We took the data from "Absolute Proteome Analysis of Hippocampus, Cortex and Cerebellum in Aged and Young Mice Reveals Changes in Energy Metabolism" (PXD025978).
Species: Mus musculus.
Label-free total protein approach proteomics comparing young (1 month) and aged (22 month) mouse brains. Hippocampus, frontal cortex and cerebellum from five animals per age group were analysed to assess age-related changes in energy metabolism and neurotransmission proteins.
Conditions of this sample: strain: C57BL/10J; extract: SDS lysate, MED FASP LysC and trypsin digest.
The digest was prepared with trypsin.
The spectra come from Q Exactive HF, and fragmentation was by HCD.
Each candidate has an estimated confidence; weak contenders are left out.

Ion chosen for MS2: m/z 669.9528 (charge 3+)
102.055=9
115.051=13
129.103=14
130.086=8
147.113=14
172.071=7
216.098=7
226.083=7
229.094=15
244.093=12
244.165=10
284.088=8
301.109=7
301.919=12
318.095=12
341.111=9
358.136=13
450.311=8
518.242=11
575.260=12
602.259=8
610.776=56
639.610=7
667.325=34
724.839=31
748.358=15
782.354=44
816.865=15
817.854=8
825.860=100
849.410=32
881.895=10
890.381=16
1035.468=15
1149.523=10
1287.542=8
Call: GGNESDDLANGETGGDRSEK (confidence 0.99)
Monoisotopic mass: 2006.8413 Da; Protein: Transport and Golgi organization protein 1 homolog (Mia3, Q8BI84); Protein positions: 1454-1473; Taxon: Mus musculus; Precursor neutral mass: 2006.837 Da; Residues the ladder does not order: G11-E12, G14-E19
Matched peaks:
ion	m/z
immonium E	102.055
b(2)	115.051
y(1)-H2O	129.103
y(1)-NH3	130.086
y(1)	147.113
internal-GN	172.071
internal-TGG	216.098
internal-NE-H2O	226.083
b(3)	229.094
internal-NE	244.093
internal-SDD	318.095
b(4)-NH3	341.111
b(4)	358.136
y(10)++	518.242
y(11)++	575.260
y(12)-NH3++	602.259
y(12)++	610.776
y(13)++	667.325
y(14)++	724.839
y(7)	748.358
y(15)++	782.354
y(16)-H2O++	816.865
y(16)++	825.860
y(8)	849.410
y(17)++	890.381
y(10)	1035.468
y(11)	1149.523